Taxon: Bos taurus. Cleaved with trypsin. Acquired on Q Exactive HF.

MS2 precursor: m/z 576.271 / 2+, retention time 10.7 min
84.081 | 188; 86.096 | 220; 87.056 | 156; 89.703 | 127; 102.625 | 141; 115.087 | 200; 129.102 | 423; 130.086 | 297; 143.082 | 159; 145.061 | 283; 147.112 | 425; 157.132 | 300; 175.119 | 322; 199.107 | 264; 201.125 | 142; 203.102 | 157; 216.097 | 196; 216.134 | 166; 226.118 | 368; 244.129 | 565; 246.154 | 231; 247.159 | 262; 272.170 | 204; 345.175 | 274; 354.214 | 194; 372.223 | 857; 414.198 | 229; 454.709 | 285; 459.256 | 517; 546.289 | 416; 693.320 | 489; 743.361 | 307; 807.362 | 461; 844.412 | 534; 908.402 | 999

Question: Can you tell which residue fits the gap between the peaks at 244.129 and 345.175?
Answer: The gap comes to 101.046. The residue that fits is threonine (T), residue mass 101.048.

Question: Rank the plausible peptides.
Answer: SGVTNM[+15.9949]SSPQK
Match confidence: very strong, 99%

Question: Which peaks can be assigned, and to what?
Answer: 84.081 (immonium K-17) | 87.056 (immonium N) | 129.102 (y1-18) | 130.086 (y1-17) | 145.061 (b2) | 147.112 (y1) | 201.125 (int. VT) | 216.097 (int. TN) | 216.134 (a3) | 226.118 (b3-18) | 244.129 (b3) | 345.175 (b4) | 354.214 (y3-18) | 372.223 (y3) | 454.709 (y8(2+)) | 459.256 (y4) | 546.289 (y5) | 693.320 (y6) | 743.361 (y7-64) | 807.362 (y7) | 844.412 (y8-64) | 908.402 (y8)

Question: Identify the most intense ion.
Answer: The ion y8 accounts for m/z 908.402: the last 8 residues (TNMSSPQK), charge 1+.

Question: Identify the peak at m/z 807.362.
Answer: m/z 807.362 = y7; the last 7 residues (NMSSPQK), charge 1+.

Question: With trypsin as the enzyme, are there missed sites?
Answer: It has none.

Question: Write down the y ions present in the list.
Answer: y1, y3, y4, y5, y6, y7 and y8.